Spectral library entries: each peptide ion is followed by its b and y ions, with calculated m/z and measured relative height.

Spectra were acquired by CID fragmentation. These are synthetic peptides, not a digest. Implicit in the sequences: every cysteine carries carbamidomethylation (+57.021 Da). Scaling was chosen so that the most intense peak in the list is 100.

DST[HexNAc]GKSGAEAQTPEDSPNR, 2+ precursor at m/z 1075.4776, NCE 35
473.247 9 y4
814.369 5 y7
915.417 2 y8
974.448 100 y17(2+)
1017.964 5 y18(2+)
1114.512 3 y10
1371.614 2 y13
1458.646 3 y14
1677.709 3 b15
1947.889 2 y17

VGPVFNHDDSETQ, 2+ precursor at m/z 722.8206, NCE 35
248.124 32 y2
353.218 11 b4
377.167 11 y3
464.199 11 y4
500.287 7 b5
534.741 11 b10(2+)
579.226 7 y5
599.262 36 b11(2+)
614.330 14 b6
644.776 100 y11(2+)
649.786 89 b12(2+)
673.286 21 y12(2+)
694.253 36 y6
751.389 11 b7
831.312 14 y7
866.416 14 b8
945.354 18 y8
981.442 32 b9
1068.474 14 b10
1092.423 32 y9
1197.517 93 b11
1298.565 82 b12

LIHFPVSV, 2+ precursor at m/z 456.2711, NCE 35
205.118 58 y2
227.175 2 b2
354.216 5 b6(2+)
364.234 5 b3
397.732 25 b7(2+)
401.239 7 y4
511.303 10 b4
548.308 4 y5
608.355 1 b5
685.367 5 y6
707.424 100 b6
794.456 43 b7

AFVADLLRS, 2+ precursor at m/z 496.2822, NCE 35
219.113 12 b2
262.151 7 y2
318.181 9 b3
375.235 7 y3
387.229 7 y7(2+)
389.218 10 b4
443.761 100 b8(2+)
460.764 4 y8(2+)
488.319 3 y4
603.346 11 y5
617.329 6 b6
674.383 23 y6
730.413 7 b7
773.452 24 y7
886.515 4 b8

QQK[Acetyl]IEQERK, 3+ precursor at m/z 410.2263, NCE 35
147.113 5 y1
152.111 2 y2(2+)
214.119 1 b3(2+)
216.632 2 y3(2+)
257.124 14 b2
270.661 2 b4(2+)
280.661 37 y4(2+)
303.214 6 y2
335.182 2 b5(2+)
345.182 90 y5(2+)
399.211 92 b6(2+)
401.725 100 y6(2+)
427.230 2 b3
432.257 6 y3
463.733 3 b7(2+)
486.777 59 y7(2+)
540.314 4 b4
541.783 20 b8(2+)
550.807 21 y8(2+)
560.315 6 y4
669.357 3 b5
689.358 3 y5

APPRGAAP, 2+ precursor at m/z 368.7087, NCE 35
169.097 3 b2
187.108 61 y2
258.145 3 y3
275.658 10 b6(2+)
284.664 1 y6(2+)
311.177 1 b7(2+)
315.166 2 y4
333.190 12 y7(2+)
471.267 1 y5
479.272 7 b5
550.310 100 b6
568.320 2 y6
665.373 3 y7

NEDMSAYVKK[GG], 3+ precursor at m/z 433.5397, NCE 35
195.129 2 y2(2+)
244.093 33 b2
244.663 9 y3(2+)
261.156 8 y1
326.195 27 y4(2+)
359.120 8 b3
361.713 13 y5(2+)
389.251 27 y2
405.229 30 y6(2+)
470.750 31 y7(2+)
488.319 28 y3
490.160 4 b4
519.732 26 b9(2+)
528.263 91 y8(2+)
577.192 7 b5
592.784 100 y9(2+)
648.229 11 b6
651.382 26 y4
722.420 8 y5
809.452 15 y6
811.293 5 b7

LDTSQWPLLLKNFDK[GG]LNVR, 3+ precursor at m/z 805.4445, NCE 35
330.166 2 b3
372.230 4 y5(2+)
388.230 3 y3
417.198 2 b4
429.743 2 y6(2+)
501.314 4 y4
503.277 4 y7(2+)
545.257 6 b5
560.299 4 y8(2+)
624.346 9 y9(2+)
648.372 5 b11(2+)
680.888 9 y10(2+)
705.393 2 b12(2+)
731.336 13 b6
737.430 6 y11(2+)
743.452 18 y5
778.927 6 b13(2+)
793.972 17 y12(2+)
828.389 3 b7
836.441 3 b14(2+)
842.499 100 y13(2+)
858.479 5 y6
935.539 42 y14(2+)
941.473 6 b8
957.510 4 b15(2+)
999.568 10 y15(2+)
1005.548 4 y7
1014.052 2 b16(2+)
1043.084 27 y16(2+)
1054.557 5 b9
1071.073 2 b17(2+)
1093.608 20 y17(2+)
1119.591 5 y8
1120.607 6 b18(2+)
1151.121 7 y18(2+)
1167.641 3 b10
1247.686 2 y9

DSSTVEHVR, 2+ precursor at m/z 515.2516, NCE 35
175.119 18 y1
203.066 5 b2
274.187 17 y2
290.098 2 b3
320.182 5 y5(2+)
370.706 15 y6(2+)
391.146 2 b4
411.246 38 y3
414.222 62 y7(2+)
428.196 4 b8(2+)
457.738 100 y8(2+)
490.214 6 b5
540.289 76 y4
619.257 4 b6
639.357 52 y5
740.405 26 y6
756.316 10 b7
827.437 13 y7
855.384 16 b8

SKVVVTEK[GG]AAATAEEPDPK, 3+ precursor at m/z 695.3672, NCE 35
216.134 4 b2
228.626 1 y4(2+)
244.166 29 y2
315.203 9 b3
357.669 3 y6(2+)
359.193 2 y3
372.219 5 b7(2+)
393.187 2 y7(2+)
414.271 18 b4
443.711 5 y8(2+)
456.245 19 y4
479.230 2 y9(2+)
493.287 6 b8(2+)
513.340 35 b5
514.748 9 y10(2+)
528.806 8 b9(2+)
550.267 4 y11(2+)
564.325 17 b10(2+)
585.288 34 y5
599.843 29 b11(2+)
614.387 15 b6
650.367 36 b12(2+)
671.336 26 y12(2+)
685.886 100 b13(2+)
714.330 37 y6
735.857 5 y13(2+)
743.430 17 b7
750.407 11 b14(2+)
785.368 33 y7
786.381 29 y14(2+)
814.928 23 b15(2+)
835.915 9 y15(2+)
863.455 6 b16(2+)
885.449 13 y16(2+)
886.415 52 y8
920.968 61 b17(2+)
934.984 19 y17(2+)
957.452 28 y9
969.494 4 b18(2+)
985.568 8 b8
999.031 5 y18(2+)
1028.490 13 y10
1056.605 6 b9
1099.527 4 y11
1127.642 6 b10
1198.679 4 b11
1299.727 1 b12

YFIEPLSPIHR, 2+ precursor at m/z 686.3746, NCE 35
311.139 25 b2
312.178 4 y2
410.245 12 y7(2+)
424.223 11 b3
425.262 3 y3
474.767 2 y8(2+)
522.315 14 y4
531.309 14 y9(2+)
553.266 20 b4
604.843 4 y10(2+)
609.347 10 y5
650.318 2 b5
722.431 3 y6
763.403 3 b6
819.484 100 y7
850.435 4 b7
948.526 22 y8
1060.571 1 b9
1061.610 12 y9
1197.630 4 b10

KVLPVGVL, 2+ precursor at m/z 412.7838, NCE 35
132.102 18 y1
228.171 11 b2
231.170 3 y2
288.192 4 y3
297.702 4 b6(2+)
341.255 60 b3
347.237 45 b7(2+)
484.313 81 y5
537.376 8 b5
594.397 16 b6
597.397 10 y6
693.466 100 b7

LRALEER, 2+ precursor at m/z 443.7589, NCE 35
175.119 57 y1
270.192 13 b2
304.162 53 y2
341.230 4 b3
356.703 2 b6(2+)
387.217 53 y6(2+)
433.204 6 y3
454.314 9 b4
546.288 8 y4
583.356 70 b5
617.325 47 y5
712.399 100 b6
773.426 4 y6